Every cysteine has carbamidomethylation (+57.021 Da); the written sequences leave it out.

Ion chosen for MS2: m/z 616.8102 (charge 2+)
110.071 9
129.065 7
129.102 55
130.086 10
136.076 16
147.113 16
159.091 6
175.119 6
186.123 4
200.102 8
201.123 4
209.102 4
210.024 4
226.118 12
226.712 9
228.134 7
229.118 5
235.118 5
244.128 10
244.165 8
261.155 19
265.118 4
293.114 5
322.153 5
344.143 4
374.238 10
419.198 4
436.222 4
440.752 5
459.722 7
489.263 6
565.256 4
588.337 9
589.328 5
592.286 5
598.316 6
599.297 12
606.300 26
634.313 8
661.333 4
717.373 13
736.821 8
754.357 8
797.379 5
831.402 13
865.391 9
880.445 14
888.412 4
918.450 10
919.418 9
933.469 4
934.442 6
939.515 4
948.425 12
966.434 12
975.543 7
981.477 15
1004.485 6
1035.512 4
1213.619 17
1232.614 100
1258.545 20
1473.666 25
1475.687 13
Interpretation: AQVHYPFENK
Reliability: 0.90
Chemical formula: C57H81N15O16
Calculated monoisotopic mass: 1231.5986 Da
Precursor error: +5.9 ppm
Share of listed intensity explained: 26%
Bonds covered: 6 of 9
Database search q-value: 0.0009
Observed mass: 1231.606 Da
Peptide ends: one end was not made by the enzyme
Interpreted peaks:
y1 +K 147.113
y2 +N 261.155
y5 +PFE 634.313
y6 +Y 797.379
y7 +H 934.442
b2 +AQ 200.102
b4 +VH 436.222
b5 +Y 599.297
y1-H2O 129.102
y1-NH3 130.086
y2-NH3 244.128
b4-NH3 419.198
Imm-H 110.071
Imm-Y 136.076

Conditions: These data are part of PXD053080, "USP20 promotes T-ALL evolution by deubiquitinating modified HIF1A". Taxon: Homo sapiens. Conditions of this sample: material: cell lysate immunoprecipitate; genotype: USP20-Flag overexpression; treatment: anti-Flag (USP20-Flag) pull-down. Enzyme: trypsin. Data acquired on Orbitrap Exploris 480. Where isotope peaks gave a fragment's charge, it was converted to its singly charged m/z.